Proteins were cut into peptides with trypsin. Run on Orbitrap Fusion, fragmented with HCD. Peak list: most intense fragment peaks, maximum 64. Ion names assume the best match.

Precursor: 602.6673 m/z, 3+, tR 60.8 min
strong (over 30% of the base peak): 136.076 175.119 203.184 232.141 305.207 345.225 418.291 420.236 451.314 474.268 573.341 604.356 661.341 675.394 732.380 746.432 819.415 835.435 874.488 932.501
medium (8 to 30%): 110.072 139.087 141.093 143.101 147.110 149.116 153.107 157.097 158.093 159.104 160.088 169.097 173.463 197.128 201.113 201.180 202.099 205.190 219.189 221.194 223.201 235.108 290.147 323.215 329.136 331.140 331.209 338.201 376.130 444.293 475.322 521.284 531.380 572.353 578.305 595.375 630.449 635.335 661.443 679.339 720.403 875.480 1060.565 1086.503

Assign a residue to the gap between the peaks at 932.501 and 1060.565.
It works out to 128.064, which fits glutamine (Q) (residue mass 128.059).

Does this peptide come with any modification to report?
Yes, record an iTRAQ 8-plex tag on the N-terminus and carbamidomethylation on C9.

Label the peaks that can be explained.
y1 +R (175.12), y2 +G (232.14), y3 +V (331.21), y4 +I (444.29), y5 +Q (572.35), y6 +C(cam) (732.38), y7 +S (819.42), y8 +L (932.50), y9 +Q (1060.57), b1 +(itraq8)-L (418.29), b2 +G (475.32), b3 +E (604.36), b4 +A (675.39), b5 +A (746.43), b6 +Q (874.49), y1-NH3 (158.09), SC(cam)Q internal (376.13)

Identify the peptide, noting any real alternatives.
1. (itraq8)-LGEAAQLSC(cam)QIVGR, probability 99%

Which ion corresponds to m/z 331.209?
It is y3 at m/z 331.209: the last 3 residues (VGR), charge 1+.

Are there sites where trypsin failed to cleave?
No, none.

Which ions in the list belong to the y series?
y1, y2, y3, y4, y5, y6, y7, y8 and y9.